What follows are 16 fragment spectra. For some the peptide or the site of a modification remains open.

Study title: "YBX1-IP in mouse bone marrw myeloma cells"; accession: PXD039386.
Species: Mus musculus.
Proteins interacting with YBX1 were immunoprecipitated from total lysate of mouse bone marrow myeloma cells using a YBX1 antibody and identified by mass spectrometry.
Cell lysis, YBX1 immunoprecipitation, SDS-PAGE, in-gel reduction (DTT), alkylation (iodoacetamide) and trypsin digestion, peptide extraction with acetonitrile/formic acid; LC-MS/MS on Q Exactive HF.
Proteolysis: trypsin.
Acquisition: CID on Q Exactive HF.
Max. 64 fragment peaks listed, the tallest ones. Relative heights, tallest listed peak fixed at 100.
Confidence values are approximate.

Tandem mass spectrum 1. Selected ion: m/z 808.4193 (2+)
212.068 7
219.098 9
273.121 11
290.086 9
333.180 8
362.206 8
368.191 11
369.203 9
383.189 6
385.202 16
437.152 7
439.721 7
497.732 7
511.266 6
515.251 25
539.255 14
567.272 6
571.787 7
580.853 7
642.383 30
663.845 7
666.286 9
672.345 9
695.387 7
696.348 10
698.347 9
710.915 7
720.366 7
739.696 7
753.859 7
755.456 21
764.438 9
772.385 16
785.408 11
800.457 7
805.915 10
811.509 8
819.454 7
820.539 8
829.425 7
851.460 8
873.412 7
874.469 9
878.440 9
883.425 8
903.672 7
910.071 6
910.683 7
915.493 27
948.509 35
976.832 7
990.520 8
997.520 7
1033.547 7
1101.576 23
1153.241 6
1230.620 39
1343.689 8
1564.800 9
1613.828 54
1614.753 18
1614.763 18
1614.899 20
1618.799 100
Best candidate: [Carbamidomethyl]-NTLEWC[Carbamidomethyl]LPVIDAK
Assignment confidence: 0.70
Other contenders: -
Labelled peaks: 1230.620 y10 | 642.383 y6 | 915.493 y8 | 515.251 b4 | 1101.576 y9 | 755.456 y7 | 273.121 b2 | 368.191 b3-H2O | 672.345 y11^2 | 333.180 y3 | 1343.689 y11 | 663.845 y11-NH3^2

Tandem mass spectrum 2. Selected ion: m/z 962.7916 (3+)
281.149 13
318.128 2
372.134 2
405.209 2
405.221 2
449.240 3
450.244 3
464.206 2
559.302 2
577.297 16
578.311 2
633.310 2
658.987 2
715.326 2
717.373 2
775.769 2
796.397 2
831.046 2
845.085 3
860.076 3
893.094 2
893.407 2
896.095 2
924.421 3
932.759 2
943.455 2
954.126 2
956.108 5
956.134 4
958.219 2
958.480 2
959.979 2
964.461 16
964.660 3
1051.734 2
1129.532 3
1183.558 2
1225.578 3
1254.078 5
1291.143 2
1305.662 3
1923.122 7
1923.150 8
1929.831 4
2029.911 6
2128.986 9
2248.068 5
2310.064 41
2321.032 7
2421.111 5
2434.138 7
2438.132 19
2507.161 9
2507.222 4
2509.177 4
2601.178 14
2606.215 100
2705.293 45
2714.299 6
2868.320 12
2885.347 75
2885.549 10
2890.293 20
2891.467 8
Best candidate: TAIYQPQTHPQPAPYGHC[Carbamidomethyl]VTDSGVVY
Assignment confidence: 0.90
Other contenders: -
Modified residues: carbamidomethylation on C18; Cleavages seen: 11 of 25; Protein match: Fibronectin (Fn1, P11276); Specificity: one end was not made by the enzyme
Labelled peaks: 2606.215 b24 | 2705.293 b25 | 2310.064 y21 | 2438.132 y22 | 577.297 b5 | 2601.178 y23 | 281.149 y2 | 2128.986 b19-H2O | 2507.161 b23 | 2714.299 y24 | 2029.911 b18-H2O | 2421.111 y22-NH3 | 1254.078 b23^2 | 2248.068 b20 | 1225.578 b22^2 | 449.240 b4 | 633.310 b11^2 | 717.373 b13^2

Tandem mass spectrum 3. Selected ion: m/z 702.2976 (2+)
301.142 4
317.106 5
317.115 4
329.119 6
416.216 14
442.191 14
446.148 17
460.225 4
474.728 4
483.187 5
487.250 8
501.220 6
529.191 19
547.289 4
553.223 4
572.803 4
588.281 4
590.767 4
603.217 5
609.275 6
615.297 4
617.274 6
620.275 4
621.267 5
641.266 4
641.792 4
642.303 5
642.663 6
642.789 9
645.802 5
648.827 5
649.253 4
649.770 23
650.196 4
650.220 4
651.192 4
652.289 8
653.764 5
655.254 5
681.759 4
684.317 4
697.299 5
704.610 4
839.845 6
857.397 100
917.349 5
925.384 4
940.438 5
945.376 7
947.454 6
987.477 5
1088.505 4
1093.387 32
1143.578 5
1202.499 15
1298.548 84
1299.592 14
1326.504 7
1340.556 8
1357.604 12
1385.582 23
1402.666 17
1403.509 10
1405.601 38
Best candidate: [Carbamidomethyl]-SGDETPGSEAPGDK
Assignment confidence: 0.35
Other contenders: -
Labelled peaks: 857.397 y9 | 529.191 b5-H2O | 446.148 b4 | 1202.499 y12 | 416.216 y4 | 442.191 int. PGSEA | 487.250 y5 | 917.349 b9 | 621.267 y13-H2O^2 | 317.106 b3 | 940.438 y10-H2O

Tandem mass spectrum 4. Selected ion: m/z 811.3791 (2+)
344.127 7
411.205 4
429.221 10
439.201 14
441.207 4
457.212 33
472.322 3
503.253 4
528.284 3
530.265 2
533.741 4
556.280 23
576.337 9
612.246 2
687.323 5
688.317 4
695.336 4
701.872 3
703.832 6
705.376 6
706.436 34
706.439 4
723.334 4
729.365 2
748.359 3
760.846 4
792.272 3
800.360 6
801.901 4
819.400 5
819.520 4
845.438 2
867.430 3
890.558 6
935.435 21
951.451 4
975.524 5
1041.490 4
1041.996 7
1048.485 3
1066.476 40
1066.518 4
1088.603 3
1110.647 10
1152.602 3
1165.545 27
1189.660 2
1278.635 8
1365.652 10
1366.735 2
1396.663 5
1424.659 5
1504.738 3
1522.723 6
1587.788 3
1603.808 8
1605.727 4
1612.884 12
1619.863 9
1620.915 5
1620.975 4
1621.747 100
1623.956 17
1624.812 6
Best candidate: C[Pyro-carbamidomethyl]LSLVMDDETEAKK
Assignment confidence: 0.75
Other contenders: -
Labelled peaks: 1621.747 parent | 1066.476 y9 | 457.212 b4 | 1165.545 y10 | 556.280 b5 | 935.435 y8 | 439.201 b4-H2O | 429.221 a4 | 1365.652 y12 | 576.337 y5 | 1278.635 y11 | 344.127 b3 | 705.376 y6 | 687.323 b6 | 533.741 y9^2 | 528.284 a5

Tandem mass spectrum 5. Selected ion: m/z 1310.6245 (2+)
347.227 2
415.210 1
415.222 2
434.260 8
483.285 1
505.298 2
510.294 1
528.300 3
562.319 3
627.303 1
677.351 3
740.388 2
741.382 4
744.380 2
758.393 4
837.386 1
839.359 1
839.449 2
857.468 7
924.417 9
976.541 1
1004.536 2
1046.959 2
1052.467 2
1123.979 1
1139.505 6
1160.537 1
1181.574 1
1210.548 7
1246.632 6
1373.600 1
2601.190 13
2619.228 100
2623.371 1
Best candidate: SIVDITEVFNQYASQSC[Carbamidomethyl]DGASLSK with an M+1 precursor
Assignment confidence: 0.98
Other contenders: -
Modified residues: carbamidomethylation on C17; Cleavages seen: 17 of 23; Protein match: Trichohyalin (Tchh, A0A0B4J1F9)
Labelled peaks: 2619.228 parent | 924.417 y9 | 434.260 y4 | 1210.548 y12 | 857.468 b8 | 1139.505 y11 | 1246.632 b11 | 758.393 b7 | 562.319 y6 | 677.351 y7 | 528.300 b5 | 1004.536 b9 | 415.222 b4 | 740.388 b7-H2O | 505.298 y5 | 839.449 b8-H2O | 1052.467 y10 | 347.227 y3 | 510.294 b5-H2O | 1373.600 y13 | 837.386 y8 | 976.541 a9 | 1160.537 y21^2

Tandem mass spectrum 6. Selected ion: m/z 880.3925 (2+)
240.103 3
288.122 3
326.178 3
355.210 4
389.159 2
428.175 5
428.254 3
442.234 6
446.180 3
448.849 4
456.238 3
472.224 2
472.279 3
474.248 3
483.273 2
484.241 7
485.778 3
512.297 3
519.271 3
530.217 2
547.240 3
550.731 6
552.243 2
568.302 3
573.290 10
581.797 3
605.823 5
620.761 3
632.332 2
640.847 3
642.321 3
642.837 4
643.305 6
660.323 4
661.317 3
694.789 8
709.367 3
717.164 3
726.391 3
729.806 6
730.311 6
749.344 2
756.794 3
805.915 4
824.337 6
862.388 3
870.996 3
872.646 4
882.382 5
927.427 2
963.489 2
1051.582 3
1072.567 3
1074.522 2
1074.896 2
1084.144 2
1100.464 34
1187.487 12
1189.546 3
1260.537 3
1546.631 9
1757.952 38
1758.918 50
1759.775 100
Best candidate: ITSAEASPAEC[Carbamidomethyl]C[Carbamidomethyl]QHAK
Assignment confidence: 0.90
Other contenders: -
Modified residues: carbamidomethylation on C11 and carbamidomethylation on C12; Cleavages seen: 6 of 15; Protein match: GTPase-activating protein and VPS9 domain-containing protein 1 (Gapvd1, Q6PAR5); Specificity: one end was not made by the enzyme
Labelled peaks: 1759.775 parent | 1100.464 y9 | 1187.487 y10 | 573.290 b6 | 484.241 b5-H2O | 643.305 y5 | 730.311 y13^2 13C | 729.806 y13^2 | 550.731 y9^2 | 660.323 b7 | 355.210 y3 | 642.321 b7-H2O | 288.122 int. SAE | 620.761 y11-H2O^2 | 483.273 y4 | 632.332 a7

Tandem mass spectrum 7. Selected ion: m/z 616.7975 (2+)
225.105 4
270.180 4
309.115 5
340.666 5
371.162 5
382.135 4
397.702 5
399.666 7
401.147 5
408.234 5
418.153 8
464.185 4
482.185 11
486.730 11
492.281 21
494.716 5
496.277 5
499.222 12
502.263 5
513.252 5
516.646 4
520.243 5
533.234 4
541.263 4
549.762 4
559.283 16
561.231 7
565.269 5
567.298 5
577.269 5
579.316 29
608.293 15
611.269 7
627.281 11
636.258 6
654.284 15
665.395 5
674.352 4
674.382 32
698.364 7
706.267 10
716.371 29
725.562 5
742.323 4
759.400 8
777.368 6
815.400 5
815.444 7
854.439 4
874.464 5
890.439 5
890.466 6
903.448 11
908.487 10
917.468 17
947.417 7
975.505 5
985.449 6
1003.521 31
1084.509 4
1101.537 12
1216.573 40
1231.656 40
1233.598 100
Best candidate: NDSTVHSPFTK
Assignment confidence: 0.99
Other contenders: -
Modified residues: none; Cleavages seen: 6 of 10; Specificity: one end was not made by the enzyme
Labelled peaks: 1003.521 y9 | 716.371 y6 | 579.316 y5 | 492.281 y4 | 608.293 parent-NH3^2 | 654.284 b6 | 499.222 b5-H2O | 1101.537 y10-NH3 | 418.153 b4 | 698.364 y6-H2O | 815.444 y7 | 985.449 b9 | 502.263 y9^2 | 371.162 b7^2

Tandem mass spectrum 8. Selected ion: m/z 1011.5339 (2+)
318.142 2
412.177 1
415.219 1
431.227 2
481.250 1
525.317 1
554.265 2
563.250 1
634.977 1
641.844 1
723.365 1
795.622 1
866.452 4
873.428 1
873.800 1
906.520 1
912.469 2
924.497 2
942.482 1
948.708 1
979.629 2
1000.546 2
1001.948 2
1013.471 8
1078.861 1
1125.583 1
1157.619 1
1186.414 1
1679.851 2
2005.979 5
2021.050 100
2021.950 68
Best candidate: [Carbamidomethyl]-TVSDLIDQKVYELQASR
Assignment confidence: 0.20
Other contenders: TVSDLIDQK[Carbamidomethyl]VYELQASR (0.05)
The fragments leave the site open.
Labelled peaks, assuming the first: 866.452 y7

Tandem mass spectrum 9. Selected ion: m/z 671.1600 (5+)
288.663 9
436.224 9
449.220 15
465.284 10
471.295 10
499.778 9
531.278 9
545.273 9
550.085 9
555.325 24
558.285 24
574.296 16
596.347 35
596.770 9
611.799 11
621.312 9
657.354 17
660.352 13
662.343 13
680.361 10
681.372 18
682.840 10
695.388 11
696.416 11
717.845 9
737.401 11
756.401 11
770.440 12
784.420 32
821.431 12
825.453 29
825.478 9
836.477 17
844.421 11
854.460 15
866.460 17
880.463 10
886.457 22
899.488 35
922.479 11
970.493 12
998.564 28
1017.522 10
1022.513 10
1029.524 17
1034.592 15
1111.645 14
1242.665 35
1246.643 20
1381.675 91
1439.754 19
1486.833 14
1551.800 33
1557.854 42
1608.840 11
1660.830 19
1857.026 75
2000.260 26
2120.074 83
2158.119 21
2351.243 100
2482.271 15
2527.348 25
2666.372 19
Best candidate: KPLQEVEIAAITHGALQGLAYLHSHTM[Oxidation]IHR with an M+1 precursor
Assignment confidence: 0.40
Other contenders: -
Labelled peaks: 1381.675 y11 | 1857.026 b18 | 596.347 b5 | 1551.800 y13 | 2527.348 y23 | 1246.643 y10-CH4SO | 836.477 b16^2 | 1029.524 y18^2 | 574.296 y9^2 | 449.220 y7^2 | 970.493 y8-CH4SO | 682.840 y11-NH3^2

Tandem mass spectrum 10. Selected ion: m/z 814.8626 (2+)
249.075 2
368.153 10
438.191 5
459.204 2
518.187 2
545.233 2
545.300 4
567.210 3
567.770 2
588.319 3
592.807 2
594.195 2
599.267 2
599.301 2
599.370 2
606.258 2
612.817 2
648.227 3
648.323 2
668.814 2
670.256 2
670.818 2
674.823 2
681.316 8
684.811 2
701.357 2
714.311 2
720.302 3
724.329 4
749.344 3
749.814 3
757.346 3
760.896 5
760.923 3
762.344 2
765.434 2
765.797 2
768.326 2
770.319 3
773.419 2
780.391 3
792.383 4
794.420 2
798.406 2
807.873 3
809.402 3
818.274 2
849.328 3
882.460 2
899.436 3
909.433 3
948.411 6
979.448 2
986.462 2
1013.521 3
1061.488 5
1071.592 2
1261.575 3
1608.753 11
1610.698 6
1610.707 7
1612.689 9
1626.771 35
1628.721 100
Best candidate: THEAEIVEGENHTY
Assignment confidence: 0.85
Other contenders: -
Modified residues: none; Cleavages seen: 6 of 13; Protein match: Filamin-A (Flna, Q8BTM8); Specificity: one end was not made by the enzyme
Labelled peaks: 1628.721 parent | 368.153 b3 | 681.316 b6 | 948.411 y8 | 1061.488 y9 | 724.329 b13^2 | 720.302 y6 | 849.328 y7 | 909.433 b8 | 1261.575 y11 | 780.391 b7

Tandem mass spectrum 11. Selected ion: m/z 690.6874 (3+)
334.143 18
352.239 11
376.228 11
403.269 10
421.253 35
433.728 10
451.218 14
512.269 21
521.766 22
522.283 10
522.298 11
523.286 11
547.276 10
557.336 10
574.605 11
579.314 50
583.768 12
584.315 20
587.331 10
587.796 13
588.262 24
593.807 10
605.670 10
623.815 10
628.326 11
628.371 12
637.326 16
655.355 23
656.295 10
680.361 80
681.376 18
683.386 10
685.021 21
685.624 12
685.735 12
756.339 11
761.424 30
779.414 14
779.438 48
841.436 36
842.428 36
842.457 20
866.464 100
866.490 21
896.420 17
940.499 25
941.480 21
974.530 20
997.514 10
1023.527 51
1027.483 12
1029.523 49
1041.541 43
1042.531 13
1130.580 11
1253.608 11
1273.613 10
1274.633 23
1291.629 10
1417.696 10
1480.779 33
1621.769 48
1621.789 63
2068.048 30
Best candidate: LLH[Carbamidomethyl]YAGEVTYSVTGFLDK
Assignment confidence: 0.60
Other contenders: [Carbamidomethyl]-LLHYAGEVTYSVTGFLDK (0.10)
The fragments leave the site open.
Labelled peaks, assuming the first: 866.464 y8 | 680.361 y6 | 1023.527 b9-H2O | 579.314 y5 | 1029.523 y9 | 779.438 y7 | 1041.541 b9 | 841.436 b7 | 421.253 b3 | 761.424 y7-H2O | 940.499 b8 | 655.355 b5 | 685.021 parent-NH3^3 | 512.269 b9-H2O^2 | 584.315 b4 | 637.326 b11-H2O^2 | 451.218 int. VTYS | 1130.580 y10 | 522.298 y4 | 1291.629 b11 | 433.728 y8^2 | 593.807 b10-H2O^2 | 1273.613 b11-H2O

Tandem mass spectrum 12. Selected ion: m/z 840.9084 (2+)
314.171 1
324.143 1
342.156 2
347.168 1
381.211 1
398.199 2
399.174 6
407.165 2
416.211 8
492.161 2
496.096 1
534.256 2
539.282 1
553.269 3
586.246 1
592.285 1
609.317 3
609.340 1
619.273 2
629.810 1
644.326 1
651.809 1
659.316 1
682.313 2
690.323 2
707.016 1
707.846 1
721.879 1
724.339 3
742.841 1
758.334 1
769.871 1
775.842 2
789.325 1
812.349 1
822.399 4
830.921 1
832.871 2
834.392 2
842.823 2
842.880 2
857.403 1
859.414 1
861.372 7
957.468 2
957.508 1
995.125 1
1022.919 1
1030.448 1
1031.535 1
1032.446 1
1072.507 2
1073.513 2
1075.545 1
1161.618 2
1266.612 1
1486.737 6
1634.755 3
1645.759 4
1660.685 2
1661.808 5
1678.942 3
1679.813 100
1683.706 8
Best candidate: GHFGPIN[Deamidated]SVAFHPDGK
Assignment confidence: 0.80
Other contenders: -
Labelled peaks: 416.211 y4 | 399.174 b4 | 1486.737 y14 | 553.269 y5 | 609.317 b6 | 724.339 b7 | 957.468 y9 | 342.156 b3 | 398.199 y4-H2O | 1072.507 y10 | 324.143 b3-H2O

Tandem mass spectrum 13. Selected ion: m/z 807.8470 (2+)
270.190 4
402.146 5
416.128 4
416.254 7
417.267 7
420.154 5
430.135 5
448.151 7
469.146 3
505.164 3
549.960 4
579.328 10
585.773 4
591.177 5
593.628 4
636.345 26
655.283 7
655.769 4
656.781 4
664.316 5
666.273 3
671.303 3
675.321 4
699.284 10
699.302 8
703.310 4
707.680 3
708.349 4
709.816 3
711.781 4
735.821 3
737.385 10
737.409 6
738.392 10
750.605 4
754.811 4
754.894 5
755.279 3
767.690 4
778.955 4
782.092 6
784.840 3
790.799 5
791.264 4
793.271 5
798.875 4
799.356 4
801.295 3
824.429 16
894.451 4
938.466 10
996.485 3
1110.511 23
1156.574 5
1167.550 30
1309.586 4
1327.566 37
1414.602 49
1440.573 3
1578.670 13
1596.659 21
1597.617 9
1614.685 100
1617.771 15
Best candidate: AESC[Carbamidomethyl]GN[Deamidated]GNSTGYQIR
Assignment confidence: 0.80
Other contenders: AESC[Carbamidomethyl]GNGN[Deamidated]STGYQIR (0.05)
The fragments leave the site open.
Protein match: ATP-dependent DNA/RNA helicase DHX36 (Dhx36, Q8VHK9)
Labelled peaks, assuming the first: 1614.685 parent | 1414.602 y13 | 1327.566 y12 | 1167.550 y11 | 636.345 y5 | 1110.511 y10 | 824.429 y7 | 938.466 y8 | 579.328 y4 | 699.284 y13-NH3^2 | 737.385 y6 | 655.283 y12-H2O^2 | 416.254 y3 | 448.151 b4 | 430.135 b4-H2O | 420.154 a4 | 270.190 y2-H2O | 655.769 y12-NH3^2 | 791.264 b8 | 505.164 b5 | 1440.573 b14

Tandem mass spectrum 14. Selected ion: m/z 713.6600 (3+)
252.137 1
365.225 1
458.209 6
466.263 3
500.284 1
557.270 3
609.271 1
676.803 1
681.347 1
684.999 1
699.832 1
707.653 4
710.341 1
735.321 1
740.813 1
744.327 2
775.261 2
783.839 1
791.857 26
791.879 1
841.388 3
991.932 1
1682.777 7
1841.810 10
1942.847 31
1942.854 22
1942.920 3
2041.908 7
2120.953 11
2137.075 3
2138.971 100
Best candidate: PVTC[Carbamidomethyl]VPHC[Carbamidomethyl]TRPIC[Carbamidomethyl]EPC[Carbamidomethyl]R
Assignment confidence: 0.90
Other contenders: -
Modified residues: carbamidomethylation on C4, carbamidomethylation on C8, carbamidomethylation on C13 and carbamidomethylation on C16; Cleavages seen: 5 of 16
Labelled peaks: 2138.971 parent | 1942.847 y15 | 791.857 y12^2 | 1841.810 y14 | 2041.908 y16 | 458.209 b4 | 707.653 parent-H2O^3 | 841.388 y13^2 | 557.270 b5

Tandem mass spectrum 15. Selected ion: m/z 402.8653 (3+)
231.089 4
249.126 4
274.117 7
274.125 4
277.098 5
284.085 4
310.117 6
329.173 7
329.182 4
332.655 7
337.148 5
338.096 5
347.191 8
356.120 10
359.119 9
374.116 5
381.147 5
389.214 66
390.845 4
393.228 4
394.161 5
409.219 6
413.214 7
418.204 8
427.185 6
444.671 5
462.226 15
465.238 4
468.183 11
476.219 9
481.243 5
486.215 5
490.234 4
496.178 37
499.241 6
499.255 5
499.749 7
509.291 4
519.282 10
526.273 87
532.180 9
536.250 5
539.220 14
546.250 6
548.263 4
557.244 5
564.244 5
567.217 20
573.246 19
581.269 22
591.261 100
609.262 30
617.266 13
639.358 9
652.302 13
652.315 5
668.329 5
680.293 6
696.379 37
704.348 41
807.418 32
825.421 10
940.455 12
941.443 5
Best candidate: AHGDEGLHVDR with an M+1 precursor
Assignment confidence: 0.99
Other contenders: -
Modified residues: none; Cleavages seen: 7 of 10; Protein match: Cullin-7 (Cul7, Q8VE73)
Labelled peaks: 526.273 y4 | 389.214 y3 | 696.379 y6 | 807.418 y7-H2O | 567.217 b6 | 539.220 a6 | 652.302 a7 | 940.455 y8 | 825.421 y7 | 639.358 y5 | 359.119 int. GDEG | 413.214 y7^2 | 680.293 b7 | 310.117 int. HGD | 499.241 y9^2 | 381.147 b4 | 490.234 y9-H2O^2

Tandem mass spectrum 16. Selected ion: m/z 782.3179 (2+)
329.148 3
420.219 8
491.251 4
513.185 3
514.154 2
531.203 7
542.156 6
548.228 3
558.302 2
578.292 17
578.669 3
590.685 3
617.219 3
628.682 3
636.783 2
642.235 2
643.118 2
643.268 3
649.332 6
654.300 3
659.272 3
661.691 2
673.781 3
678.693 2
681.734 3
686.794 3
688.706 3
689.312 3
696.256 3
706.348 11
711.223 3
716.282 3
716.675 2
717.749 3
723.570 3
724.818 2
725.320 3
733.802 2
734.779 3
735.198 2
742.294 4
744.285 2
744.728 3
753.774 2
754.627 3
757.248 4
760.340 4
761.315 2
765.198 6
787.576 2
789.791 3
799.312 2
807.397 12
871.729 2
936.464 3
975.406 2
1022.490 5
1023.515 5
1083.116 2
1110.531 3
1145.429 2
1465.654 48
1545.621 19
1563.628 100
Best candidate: TGSES[Phospho]SQTGASATSGR
Assignment confidence: 0.55
Other contenders: TGS[Phospho]ESSQTGASATSGR (0.40)
The fragments leave the site open.
Protein match: Eukaryotic translation initiation factor 4B (Eif4b, Q8BGD9)
Labelled peaks, assuming the first: 1563.628 parent | 578.292 y6 | 807.397 y9 | 706.348 y8 | 420.219 y4 | 531.203 b6-H3PO4 | 649.332 y7 | 542.156 b5 | 1022.490 y11 | 757.248 b7 | 491.251 y5 | 654.300 y14-H3PO4^2 | 689.312 y8-NH3 | 659.272 b7-H3PO4 | 975.406 b11-H3PO4 | 514.154 a5